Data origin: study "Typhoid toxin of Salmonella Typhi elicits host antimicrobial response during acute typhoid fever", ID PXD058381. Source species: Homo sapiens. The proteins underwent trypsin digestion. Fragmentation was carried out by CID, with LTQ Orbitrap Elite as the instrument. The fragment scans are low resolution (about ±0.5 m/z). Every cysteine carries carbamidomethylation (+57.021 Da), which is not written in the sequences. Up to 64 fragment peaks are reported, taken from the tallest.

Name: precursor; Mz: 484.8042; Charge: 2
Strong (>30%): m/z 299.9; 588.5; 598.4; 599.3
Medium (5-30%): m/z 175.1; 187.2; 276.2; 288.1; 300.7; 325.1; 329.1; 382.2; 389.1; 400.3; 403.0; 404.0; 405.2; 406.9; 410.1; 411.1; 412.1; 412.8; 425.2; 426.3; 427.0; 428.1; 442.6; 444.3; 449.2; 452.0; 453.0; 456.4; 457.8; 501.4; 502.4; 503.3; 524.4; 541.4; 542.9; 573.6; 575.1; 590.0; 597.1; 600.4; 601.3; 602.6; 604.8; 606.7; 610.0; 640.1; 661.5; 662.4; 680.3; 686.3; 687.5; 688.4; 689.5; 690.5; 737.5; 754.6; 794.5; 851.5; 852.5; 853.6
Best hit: RVTALVGPR
Confidence: less likely, 35%
Peak annotations: [(175.1, "y1"), (406.9, "y8²⁺"), (680.3, "b7-NH3"), (329.1, "y3 or a3"), (411.1, "b4-NH3 or y4-NH3"), (541.4, "y5 or b5")]